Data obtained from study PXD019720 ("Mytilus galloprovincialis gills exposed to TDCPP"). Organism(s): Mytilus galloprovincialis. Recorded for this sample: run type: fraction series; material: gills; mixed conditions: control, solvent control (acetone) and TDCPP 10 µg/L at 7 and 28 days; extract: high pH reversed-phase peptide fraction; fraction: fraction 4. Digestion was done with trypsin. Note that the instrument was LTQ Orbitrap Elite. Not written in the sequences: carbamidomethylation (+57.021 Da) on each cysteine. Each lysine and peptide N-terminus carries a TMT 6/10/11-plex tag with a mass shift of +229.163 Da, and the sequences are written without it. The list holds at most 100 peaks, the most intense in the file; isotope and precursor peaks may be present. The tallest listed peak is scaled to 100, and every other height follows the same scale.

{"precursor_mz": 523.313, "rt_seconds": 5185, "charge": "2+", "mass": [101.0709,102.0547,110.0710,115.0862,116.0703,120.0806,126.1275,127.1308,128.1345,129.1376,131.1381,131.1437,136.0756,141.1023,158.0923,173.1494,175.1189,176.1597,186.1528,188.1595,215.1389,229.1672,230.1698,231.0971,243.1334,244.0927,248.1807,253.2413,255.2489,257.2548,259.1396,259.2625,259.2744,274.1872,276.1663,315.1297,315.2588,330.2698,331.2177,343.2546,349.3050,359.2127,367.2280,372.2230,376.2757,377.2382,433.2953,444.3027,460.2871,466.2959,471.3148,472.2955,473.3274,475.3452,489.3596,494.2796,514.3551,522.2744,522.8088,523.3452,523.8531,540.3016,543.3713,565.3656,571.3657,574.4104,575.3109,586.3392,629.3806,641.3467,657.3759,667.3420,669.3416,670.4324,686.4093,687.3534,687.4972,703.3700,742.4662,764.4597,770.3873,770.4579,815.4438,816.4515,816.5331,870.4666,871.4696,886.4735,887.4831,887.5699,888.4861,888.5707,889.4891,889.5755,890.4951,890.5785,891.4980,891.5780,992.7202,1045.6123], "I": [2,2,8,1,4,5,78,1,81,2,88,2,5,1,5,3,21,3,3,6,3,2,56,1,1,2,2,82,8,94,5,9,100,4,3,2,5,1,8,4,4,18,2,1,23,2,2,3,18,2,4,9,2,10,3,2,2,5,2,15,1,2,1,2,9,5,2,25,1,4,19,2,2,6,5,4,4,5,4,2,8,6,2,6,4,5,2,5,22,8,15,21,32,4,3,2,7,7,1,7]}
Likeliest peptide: LQDALTR 95%
Formula: C42[13C]4H81N12[15N]O14
Share of listed intensity explained: 40%
Protein's organism: Mytilus galloprovincialis
Observed mass: 1044.611 Da
Residues the ladder does not order: none
What each peak is: immonium Q 101.0709, reporter ion 126.1275, reporter ion 127.1308, reporter ion 128.1345, reporter ion 129.1376, reporter ion 131.1381, reporter ion 131.1437, y1-NH3 158.0923, y1 175.1189, tag ion 230.1698, y2-NH3 259.1396, y2 276.1663, a1 315.2588, b1 343.2546, y3-NH3 372.2230, y4 460.2871, b2 471.3148, y5 575.3109, b3 586.3392, a4 629.3806, b4 657.3759, y6 703.3700, a5 742.4662, b5 770.4579, precursor 1045.6123